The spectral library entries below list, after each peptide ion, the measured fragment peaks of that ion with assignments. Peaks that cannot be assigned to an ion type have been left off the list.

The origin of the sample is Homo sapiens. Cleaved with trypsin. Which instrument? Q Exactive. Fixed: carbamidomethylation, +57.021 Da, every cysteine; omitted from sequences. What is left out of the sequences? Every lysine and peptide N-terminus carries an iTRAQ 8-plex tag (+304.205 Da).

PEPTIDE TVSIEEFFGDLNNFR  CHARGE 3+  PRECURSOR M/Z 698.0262
102.0553 <51> (immonium E),
175.1193 <50> (y1),
305.2089 <56> (tag ion),
322.1875 <30> (y2),
406.2562 <30> (b1),
487.3164 <18> (b2-H2O),
505.3279 <44> (b2),
550.2734 <34> (y4),
574.3480 <59> (b3-H2O),
592.3583 <75> (b3),
663.3568 <81> (y5),
687.4359 <28> (b4-H2O),
705.4420 <37> (b4),
778.3810 <26> (y6),
834.4845 <52> (b5),
835.3988 <100> (y7),
963.5272 <68> (b6),
982.4707 <44> (y8)
Chance of being right: 99%

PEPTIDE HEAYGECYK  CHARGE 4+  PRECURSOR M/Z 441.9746
102.0554 <9> (immonium E),
110.0714 <18> (immonium H),
133.0430 <25> (immonium C(cam)),
136.0756 <100> (immonium Y),
187.0718 <5> (int GE),
221.0929 <5> (int YG),
221.6378 <22> (b1²⁺),
286.1591 <45> (b2²⁺),
290.0805 <3> (int EC),
305.2094 <12> (tag ion),
312.6725 <4> (b3-H2O²⁺),
321.6772 <47> (b3²⁺),
347.1017 <1> (int GEC),
394.2019 <1> (b4-H2O²⁺),
403.2104 <6> (b4²⁺),
414.2709 <6> (a1),
431.7203 <20> (b5²⁺),
451.3146 <36> (y1),
571.3076 <10> (b2),
614.3767 <12> (y2),
642.3485 <15> (b3),
777.4208 <1> (a4),
805.4037 <1> (b4),
862.4336 <4> (b5),
991.4751 <2> (b6)
Chance of being right: 99%

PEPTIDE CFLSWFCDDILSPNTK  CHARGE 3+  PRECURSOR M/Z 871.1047
133.0432 <23> (immonium C(cam)),
159.0917 <55> (immonium W),
305.2094 <52> (tag ion),
313.1506 <6> (int PNT),
373.2267 <13> (y4-H2O²⁺),
373.7209 <21> (y4-NH3²⁺),
382.2330 <39> (y4²⁺),
391.0920 <67> (int CDD),
423.1323 <11> (int FCD),
451.3150 <100> (y1),
465.2386 <37> (b1),
538.1593 <35> (int FCDD),
552.3630 <29> (y2),
584.3206 <22> (a2),
612.3049 <44> (b2),
649.3776 <15> (y3-NH3),
666.4103 <26> (y3),
697.3971 <7> (a3),
725.3916 <56> (b3),
763.4585 <98> (y4),
794.4125 <30> (b4-H2O),
812.4219 <46> (b4),
850.4883 <56> (y5),
963.5780 <30> (y6),
970.5049 <11> (a5),
998.5032 <26> (b5),
1145.5750 <21> (b6),
1535.6469 <16> (b9)
Chance of being right: 99%

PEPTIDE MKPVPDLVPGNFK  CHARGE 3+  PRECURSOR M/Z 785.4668
269.1245 <16> (int PGN),
305.2094 <26> (tag ion),
326.1706 <18> (int PDL),
408.2576 <7> (a1),
416.1912 <6> (int PGNF),
425.2400 <7> (y5-NH3²⁺),
433.7542 <14> (y5²⁺),
434.7773 <37> (b2²⁺),
436.2496 <24> (b1),
451.3150 <46> (y1),
483.3035 <9> (b3²⁺),
532.8378 <48> (b4²⁺),
598.3841 <12> (y2),
638.8774 <100> (b6²⁺),
695.4191 <23> (b7²⁺),
712.4276 <6> (y3),
744.9567 <4> (b8²⁺),
769.4465 <14> (y4),
849.4808 <4> (y5-NH3),
866.5003 <61> (y5),
868.5429 <17> (b2),
965.5681 <4> (y6),
1064.6689 <7> (b4),
1276.7567 <4> (b6)
Chance of being right: 99%